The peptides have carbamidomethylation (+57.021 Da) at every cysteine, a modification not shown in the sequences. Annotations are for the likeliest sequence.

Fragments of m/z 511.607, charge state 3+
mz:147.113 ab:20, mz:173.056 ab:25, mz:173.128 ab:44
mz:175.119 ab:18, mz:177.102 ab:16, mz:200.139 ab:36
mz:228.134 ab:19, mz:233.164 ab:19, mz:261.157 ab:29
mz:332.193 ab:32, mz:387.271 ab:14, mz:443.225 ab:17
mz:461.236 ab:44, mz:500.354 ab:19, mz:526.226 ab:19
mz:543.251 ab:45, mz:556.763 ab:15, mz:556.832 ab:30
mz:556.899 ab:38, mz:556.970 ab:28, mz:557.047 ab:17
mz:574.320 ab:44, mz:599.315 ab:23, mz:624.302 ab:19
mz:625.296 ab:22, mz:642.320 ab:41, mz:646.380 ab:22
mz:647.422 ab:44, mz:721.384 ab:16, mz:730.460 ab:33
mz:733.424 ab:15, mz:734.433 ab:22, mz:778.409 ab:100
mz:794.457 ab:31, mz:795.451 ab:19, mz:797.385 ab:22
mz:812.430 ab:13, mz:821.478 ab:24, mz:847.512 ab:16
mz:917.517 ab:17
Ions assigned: 147.11 y1 | 261.16 y2 | 332.19 y3 | 443.23 y4-H2O | 461.24 y4 | 526.23 b4-NH3 | 543.25 b4 | 574.32 y5 | 625.30 b5-NH3 | 642.32 b5 | 721.38 y6 | 778.41 y7 | 812.43 b7
Plausible peptides:
#1 [Carbamyl]-KQQDVLGFLEANK | very high
Formula: C67H109N19O22; Cleavages seen: 9 of 12; Protein's organism: Homo sapiens

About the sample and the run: Organism of origin: Homo sapiens. Sample conditions: strain: NB4; material: cells; medium: RPMI-1640; method: label-free nanoLC-MS/MS, Q Exactive, Top10 HCD. The sample was digested using trypsin. Spectra were acquired by HCD fragmentation.